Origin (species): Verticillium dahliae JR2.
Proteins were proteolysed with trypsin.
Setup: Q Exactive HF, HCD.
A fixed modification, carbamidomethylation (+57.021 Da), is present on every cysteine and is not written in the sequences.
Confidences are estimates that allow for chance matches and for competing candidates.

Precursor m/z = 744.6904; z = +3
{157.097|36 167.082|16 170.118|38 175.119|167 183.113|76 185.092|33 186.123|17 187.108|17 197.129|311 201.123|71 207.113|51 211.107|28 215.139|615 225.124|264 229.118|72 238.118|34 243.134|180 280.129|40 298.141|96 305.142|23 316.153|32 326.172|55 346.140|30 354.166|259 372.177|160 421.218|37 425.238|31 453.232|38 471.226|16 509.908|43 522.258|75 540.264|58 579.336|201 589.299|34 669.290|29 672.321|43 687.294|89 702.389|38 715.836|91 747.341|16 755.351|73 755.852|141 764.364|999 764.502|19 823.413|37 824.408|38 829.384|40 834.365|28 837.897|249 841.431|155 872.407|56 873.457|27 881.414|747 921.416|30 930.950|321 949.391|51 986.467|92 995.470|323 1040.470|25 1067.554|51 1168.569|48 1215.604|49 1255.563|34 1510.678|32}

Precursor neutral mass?
Taking the proton mass 1.00728 off the m/z and then multiplying by 3 gives 2231.049 Da.

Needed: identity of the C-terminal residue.
Arginine, i.e. R.

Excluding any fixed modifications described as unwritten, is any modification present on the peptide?
No, there is none to report.

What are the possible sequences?
1. EIEVSFPSASQTDFDFTRR [99%]

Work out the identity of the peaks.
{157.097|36[internal PS-CO] 167.082|16[internal PS-H2O] 170.118|38[?] 175.119|167[y1] 183.113|76[?] 185.092|33[internal PS] 186.123|17[?] 187.108|17[internal VS] 197.129|311[?] 201.123|71[internal EV-CO] 207.113|51[?] 211.107|28[internal EV-H2O] 215.139|615[a2] 225.124|264[b2-H2O] 229.118|72[internal EV] 238.118|34[?] 243.134|180[b2] 280.129|40[?] 298.141|96[internal EVS-H2O] 305.142|23[?] 316.153|32[internal EVS] 326.172|55[?] 346.140|30[?] 354.166|259[b3-H2O] 372.177|160[b3] 421.218|37[y6 2+] 425.238|31[?] 453.232|38[b4-H2O] 471.226|16[?] 509.908|43[?] 522.258|75[?] 540.264|58[b5-H2O] 579.336|201[y4] 589.299|34[?] 669.290|29[?] 672.321|43[y11 2+] 687.294|89[?] 702.389|38[?] 715.836|91[y12 2+] 747.341|16[?] 755.351|73[y13-H2O 2+] 755.852|141[y13-NH3 2+] 764.364|999[y13 2+] 764.502|19[?] 823.413|37[?] 824.408|38[y6-NH3] 829.384|40[y14-NH3 2+] 834.365|28[?] 837.897|249[y14 2+] 841.431|155[y6] 872.407|56[y15-H2O 2+] 873.457|27[?] 881.414|747[y15 2+] 921.416|30[?] 930.950|321[y16 2+] 949.391|51[?] 986.467|92[y17-H2O 2+] 995.470|323[y17 2+] 1040.470|25[?] 1067.554|51[?] 1168.569|48[?] 1215.604|49[?] 1255.563|34[y10-NH3] 1510.678|32[?]}

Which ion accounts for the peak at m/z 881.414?
m/z 881.414 corresponds to y15 2+, i.e. the last 15 residues (SFPSASQTDFDFTRR), charge 2+.

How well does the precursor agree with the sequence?
With a calculated m/z of 744.6904, the error comes to 0.0 ppm.

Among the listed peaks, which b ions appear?
b2 and b3.

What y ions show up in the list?
y1, y4, y6, y11, y12, y13, y14, y15, y16 and y17.